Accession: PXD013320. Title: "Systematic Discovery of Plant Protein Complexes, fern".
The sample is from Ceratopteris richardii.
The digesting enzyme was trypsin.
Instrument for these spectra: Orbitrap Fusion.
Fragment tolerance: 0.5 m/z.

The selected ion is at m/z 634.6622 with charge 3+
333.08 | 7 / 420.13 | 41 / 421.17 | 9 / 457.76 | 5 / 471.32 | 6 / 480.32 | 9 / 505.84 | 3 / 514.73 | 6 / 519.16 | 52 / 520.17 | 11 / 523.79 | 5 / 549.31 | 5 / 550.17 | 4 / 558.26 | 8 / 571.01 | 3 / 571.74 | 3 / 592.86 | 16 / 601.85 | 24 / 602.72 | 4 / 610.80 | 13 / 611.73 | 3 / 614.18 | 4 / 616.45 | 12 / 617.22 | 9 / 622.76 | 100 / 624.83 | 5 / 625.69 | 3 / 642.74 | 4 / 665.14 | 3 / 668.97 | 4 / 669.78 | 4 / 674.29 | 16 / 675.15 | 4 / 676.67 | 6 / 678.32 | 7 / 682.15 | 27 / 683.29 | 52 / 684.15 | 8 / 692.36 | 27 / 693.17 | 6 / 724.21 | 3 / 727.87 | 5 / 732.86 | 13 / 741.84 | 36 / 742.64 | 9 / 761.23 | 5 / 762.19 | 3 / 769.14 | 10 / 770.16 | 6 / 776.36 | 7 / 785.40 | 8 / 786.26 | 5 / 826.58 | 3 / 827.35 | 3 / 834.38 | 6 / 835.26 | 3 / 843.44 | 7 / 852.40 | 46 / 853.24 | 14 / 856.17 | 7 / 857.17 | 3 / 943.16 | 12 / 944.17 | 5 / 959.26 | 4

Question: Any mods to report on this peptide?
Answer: No reportable modification.

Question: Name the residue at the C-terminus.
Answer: That is arginine (R).

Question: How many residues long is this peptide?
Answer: Length: 18 residues.

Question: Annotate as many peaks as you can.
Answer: 333.08 is y3, 420.13 is y4, 421.17 is y4 iso1, 480.32 is b9²⁺, 519.16 is y5, 520.17 is y5 iso1, 523.79 is b10²⁺, 558.26 is b11-H2O²⁺, 601.85 is b12-H2O²⁺ or y17³⁺, 610.80 is b12²⁺, 676.67 is y13²⁺, 682.15 is y6, 683.29 is b13-H2O²⁺, 692.36 is b13²⁺, 732.86 is b14-H2O²⁺, 741.84 is b14²⁺, 761.23 is b7, 762.19 is b7 iso1, 769.14 is y7, 770.16 is y7 iso1, 785.40 is b15²⁺, 852.40 is y16²⁺, 856.17 is y8, 857.17 is y8 iso1, 943.16 is y9, 944.17 is y9 iso1, 959.26 is b9

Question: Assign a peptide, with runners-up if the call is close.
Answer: VVTLHPNPTSSSYVSTGR
ID confidence: 99%

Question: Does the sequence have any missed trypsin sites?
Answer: No.

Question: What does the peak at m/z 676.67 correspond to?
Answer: m/z 676.67 is assigned as y13²⁺, that is, the last 13 residues (PNPTSSSYVSTGR), charge 2+.

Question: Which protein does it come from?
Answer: MACPF domain-containing protein (KP509_30G052000, A0A8T2R471), residues 89 to 106.